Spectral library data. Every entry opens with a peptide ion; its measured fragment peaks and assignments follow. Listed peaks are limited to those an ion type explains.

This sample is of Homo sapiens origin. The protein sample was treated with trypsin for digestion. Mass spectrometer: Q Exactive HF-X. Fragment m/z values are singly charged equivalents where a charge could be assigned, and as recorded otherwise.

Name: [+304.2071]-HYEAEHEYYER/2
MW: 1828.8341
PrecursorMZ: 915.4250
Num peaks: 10
110.072 51 imm. H
175.119 100 y1
305.214 38 intact tag
414.279 60 a1
442.274 67 b1
605.338 26 b2
630.289 88 y4
879.370 18 y6-NH3
896.393 35 y6
1200.561 71 b7
Confidence: 99%